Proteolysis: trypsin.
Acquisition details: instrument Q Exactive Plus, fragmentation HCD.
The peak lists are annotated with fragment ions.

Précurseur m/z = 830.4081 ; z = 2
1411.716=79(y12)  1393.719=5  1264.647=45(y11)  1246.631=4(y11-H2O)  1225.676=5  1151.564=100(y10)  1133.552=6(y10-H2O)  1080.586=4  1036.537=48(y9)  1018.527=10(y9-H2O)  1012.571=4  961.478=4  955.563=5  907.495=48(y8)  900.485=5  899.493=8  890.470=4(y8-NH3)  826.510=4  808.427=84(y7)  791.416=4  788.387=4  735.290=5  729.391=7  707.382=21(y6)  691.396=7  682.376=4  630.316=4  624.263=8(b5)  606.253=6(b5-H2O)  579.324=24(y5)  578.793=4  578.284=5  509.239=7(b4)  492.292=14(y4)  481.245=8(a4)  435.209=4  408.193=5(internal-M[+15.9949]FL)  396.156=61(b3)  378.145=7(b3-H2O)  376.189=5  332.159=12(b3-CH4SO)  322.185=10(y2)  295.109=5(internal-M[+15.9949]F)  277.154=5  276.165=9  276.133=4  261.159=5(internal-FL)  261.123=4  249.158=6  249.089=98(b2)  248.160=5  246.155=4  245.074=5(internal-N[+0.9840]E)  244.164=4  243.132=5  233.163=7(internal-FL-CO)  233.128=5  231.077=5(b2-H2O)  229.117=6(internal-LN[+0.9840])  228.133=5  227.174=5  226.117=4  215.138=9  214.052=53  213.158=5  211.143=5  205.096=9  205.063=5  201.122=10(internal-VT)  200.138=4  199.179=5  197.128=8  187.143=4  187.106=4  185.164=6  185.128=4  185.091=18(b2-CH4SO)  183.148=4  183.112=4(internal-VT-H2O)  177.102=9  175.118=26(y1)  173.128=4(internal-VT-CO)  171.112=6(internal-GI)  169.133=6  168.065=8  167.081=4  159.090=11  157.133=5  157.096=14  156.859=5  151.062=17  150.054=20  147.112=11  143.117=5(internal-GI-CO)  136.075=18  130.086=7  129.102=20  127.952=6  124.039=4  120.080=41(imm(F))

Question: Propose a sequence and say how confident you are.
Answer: TM[+15.9949]FLN[+0.9840]EVTQSGIFR [0.99]

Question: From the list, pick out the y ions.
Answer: y1, y2, y4, y5, y6, y7, y8, y9, y10, y11 and y12.

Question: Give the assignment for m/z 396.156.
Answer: Peak m/z 396.156 -> b3: the first 3 residues (TMF), charge 1+.

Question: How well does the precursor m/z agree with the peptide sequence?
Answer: The mass error is +2.6 ppm, as the calculated m/z is 830.4060.